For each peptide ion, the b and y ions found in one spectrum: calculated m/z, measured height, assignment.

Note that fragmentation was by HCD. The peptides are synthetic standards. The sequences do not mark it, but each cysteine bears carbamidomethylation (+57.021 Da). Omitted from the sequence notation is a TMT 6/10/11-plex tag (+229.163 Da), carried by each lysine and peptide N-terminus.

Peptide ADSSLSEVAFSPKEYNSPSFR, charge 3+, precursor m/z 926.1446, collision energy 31
(175.119 33%) <y(1)>
(416.234 67%) <b(2)>
(727.385 100%) <y(10)++>
(770.901 67%) <y(11)++>
(919.457 67%) <b(7)>
(1018.525 33%) <b(8)>
(1089.562 33%) <b(9)>
(1181.100 33%) <y(19)++>
(1453.764 33%) <y(10)>

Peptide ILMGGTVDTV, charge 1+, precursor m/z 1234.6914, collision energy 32
(343.254 85%) <b(1)>
(456.338 100%) <b(2)>
(587.379 65%) <b(3)>
(644.400 33%) <b(4)>
(701.422 29%) <b(5)>
(779.360 2%) <y(8)>
(802.469 56%) <b(6)>
(892.444 4%) <y(9)>
(901.538 26%) <b(7)>
(1016.565 77%) <b(8)>
(1117.612 17%) <b(9)>

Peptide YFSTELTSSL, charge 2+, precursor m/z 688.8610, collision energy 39
(132.102 10%) <y(1)>
(219.134 22%) <y(2)>
(306.166 3%) <y(3)>
(393.234 13%) <b(1)>
(540.302 12%) <b(2)>
(627.334 16%) <b(3)>
(728.382 24%) <b(4)>
(857.424 100%) <b(5)>
(970.508 20%) <b(6)>
(1071.556 6%) <b(7)>

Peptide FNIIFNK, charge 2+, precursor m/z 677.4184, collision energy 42
(376.276 43%) <y(1)>
(377.239 53%) <b(1)>
(490.319 38%) <y(2)>
(491.282 100%) <b(2)>
(604.366 59%) <b(3)>
(637.387 48%) <y(3)>
(717.450 34%) <b(4)>
(750.471 25%) <y(4)>
(863.555 7%) <y(5)>
(864.518 12%) <b(5)>
(977.598 9%) <y(6)>

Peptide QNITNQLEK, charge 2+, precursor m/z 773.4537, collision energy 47
(358.229 87%) <b(1)>
(376.276 48%) <y(1)>
(472.272 100%) <b(2)>
(505.318 18%) <y(2)>
(585.356 20%) <b(3)>
(618.402 9%) <y(3)>
(686.403 12%) <b(4)>
(800.446 12%) <b(5)>
(928.505 5%) <b(6)>
(961.552 3%) <y(6)>

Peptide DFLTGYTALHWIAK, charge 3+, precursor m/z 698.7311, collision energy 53
(345.197 100%) <b(1)>
(376.276 45%) <y(1)>
(447.313 61%) <y(2)>
(492.266 100%) <b(2)>
(560.397 27%) <y(3)>
(605.350 60%) <b(3)>
(706.397 33%) <b(4)>
(745.422 11%) <y(11)++>
(746.476 7%) <y(4)>
(763.419 57%) <b(5)>
(926.482 16%) <b(6)>
(1027.530 8%) <b(7)>
(1098.567 4%) <b(8)>

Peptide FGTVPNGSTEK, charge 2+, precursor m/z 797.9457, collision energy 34
(376.276 27%) <y(1)>
(377.239 17%) <b(1)>
(434.260 10%) <b(2)>
(481.261 4%) <y(7)++>
(505.318 5%) <y(2)>
(535.308 51%) <b(3)>
(634.376 63%) <b(4)>
(693.398 5%) <y(4)>
(750.419 11%) <y(5)>
(845.472 5%) <b(6)>
(864.462 5%) <y(6)>
(902.493 3%) <b(7)>
(961.515 100%) <y(7)>
(989.525 2%) <b(8)>
(1060.584 7%) <y(8)>
(1090.573 1%) <b(9)>
(1161.631 3%) <y(9)>
(1218.653 12%) <y(10)>
(1219.616 9%) <b(10)>

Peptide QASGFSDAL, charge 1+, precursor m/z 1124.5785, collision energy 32
(358.229 74%) <b(1)>
(429.266 46%) <b(2)>
(516.298 34%) <b(3)>
(573.319 34%) <b(4)>
(720.388 38%) <b(5)>
(767.357 1%) <y(8)>
(807.420 16%) <b(6)>
(922.447 100%) <b(7)>
(993.484 21%) <b(8)>

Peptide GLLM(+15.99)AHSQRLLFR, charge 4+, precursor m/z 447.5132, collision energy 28
(175.119 11%) <y(1)>
(287.192 6%) <b(1)>
(322.187 6%) <y(2)>
(352.874 42%) <y(8)+++>
(376.553 10%) <y(9)+++>
(400.276 76%) <b(2)>
(413.899 7%) <b(9)+++>
(416.761 8%) <y(6)++>
(425.564 13%) <y(10)+++>
(434.749 7%) <b(6)++>
(435.271 14%) <y(3)>
(451.594 4%) <b(10)+++>
(460.277 93%) <y(7)++>
(463.259 4%) <y(11)+++>
(478.265 3%) <b(7)++>
(489.289 4%) <b(11)+++>
(513.360 79%) <b(3)>
(528.807 99%) <y(8)++>
(538.311 5%) <b(12)+++>
(542.295 2%) <b(8)++>
(548.355 6%) <y(4)>
(564.325 100%) <y(9)++>
(637.843 21%) <y(10)++>
(660.395 12%) <b(4)>
(694.385 2%) <y(11)++>
(731.432 9%) <b(5)>

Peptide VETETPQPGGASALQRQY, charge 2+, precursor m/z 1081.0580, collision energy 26
(329.239 42%) <b(1)>
(458.281 48%) <b(2)>
(466.241 14%) <y(3)>
(559.329 16%) <b(3)>
(594.299 8%) <y(4)>
(686.852 6%) <y(13)++>
(688.371 71%) <b(4)>
(707.383 4%) <y(5)>
(789.419 100%) <b(5)>
(865.453 9%) <y(7)>
(926.492 23%) <b(16)++>
(990.521 26%) <b(17)++>
(1014.531 64%) <b(7)>
(1050.533 7%) <y(10)>
(1147.585 46%) <y(11)>
(1168.605 5%) <b(9)>
(1296.663 8%) <b(11)>
(1372.697 47%) <y(13)>
(1473.745 17%) <y(14)>
(1703.835 6%) <y(16)>

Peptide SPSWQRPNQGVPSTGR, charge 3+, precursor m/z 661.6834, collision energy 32
(175.119 23%) <y(1)>
(317.202 38%) <b(1)>
(486.267 38%) <b(6)++>
(501.287 15%) <b(3)>
(506.762 8%) <y(10)++>
(517.273 38%) <y(5)>
(673.363 15%) <y(7)>
(684.354 23%) <b(10)++>
(687.366 15%) <b(4)>
(733.889 69%) <b(11)++>
(815.425 8%) <b(5)>
(825.931 15%) <b(13)++>
(833.924 100%) <y(15)++>
(876.455 8%) <b(14)++>
(904.966 23%) <b(15)++>
(915.464 31%) <y(9)>
(1012.517 46%) <y(10)>